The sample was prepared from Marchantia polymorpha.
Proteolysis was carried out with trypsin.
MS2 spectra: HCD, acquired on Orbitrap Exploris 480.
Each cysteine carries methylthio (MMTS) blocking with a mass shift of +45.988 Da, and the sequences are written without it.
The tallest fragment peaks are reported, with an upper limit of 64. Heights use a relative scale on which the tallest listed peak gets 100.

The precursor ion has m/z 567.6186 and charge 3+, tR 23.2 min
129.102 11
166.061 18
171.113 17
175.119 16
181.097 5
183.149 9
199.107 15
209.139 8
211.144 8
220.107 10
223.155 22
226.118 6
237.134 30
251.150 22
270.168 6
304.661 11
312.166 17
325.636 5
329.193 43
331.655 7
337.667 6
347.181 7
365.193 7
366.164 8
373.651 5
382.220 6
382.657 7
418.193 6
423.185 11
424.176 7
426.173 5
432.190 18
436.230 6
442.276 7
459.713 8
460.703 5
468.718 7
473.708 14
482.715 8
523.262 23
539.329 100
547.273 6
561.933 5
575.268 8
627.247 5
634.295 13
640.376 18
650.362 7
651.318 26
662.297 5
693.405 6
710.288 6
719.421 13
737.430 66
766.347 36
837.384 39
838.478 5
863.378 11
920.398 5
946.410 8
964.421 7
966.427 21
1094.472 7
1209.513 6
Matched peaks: int TP-CO (171.113); y1+ (175.119); int TP-H2O (181.097); int PI-CO (183.149); int TP (199.107); a2+ (209.139); int PI (211.144); b2+ (237.134); y5++ (270.168); y3-NH3+ (312.166); y3+ (329.193); b6++ (331.655); b7-H2O++ (366.164); b8-H2O++ (423.185); int NSHS (426.173); b8++ (432.190); y4+ (442.276); b9-H2O++ (473.708); b9++ (482.715); y5+ (539.329); a5+ (547.273); b5+ (575.268); y6+ (640.376); b6+ (662.297); y7-H2O+ (719.421); y7+ (737.430); y8+ (838.478); b8+ (863.378); b9-H2O+ (946.410); b9+ (964.421)
Candidate: VHNSHSSNTPTPIPGR
Confidence: almost certain, 99%
PTMs: none
Calculated monoisotopic mass: 1699.8390 Da
Share of listed intensity explained: 56%
Bonds covered: 10 of 15
Source protein: Uncharacterized protein (Mp_4g18350, A0AAF6BB83)
Measured neutral mass: 1699.834 Da
Stretches of unproven order: V1-H2, N3-H5, S7-N8, P14-G15
Likely co-fragmented peptide: HLNKDQEADQSNFR (3+), giving b2+ (251.150); b3+ (365.193); y3+ (436.230); y4+ (523.262); y5+ (651.318); y6+ (766.347); y7+ (837.384); y8+ (966.427); y10+ (1209.513)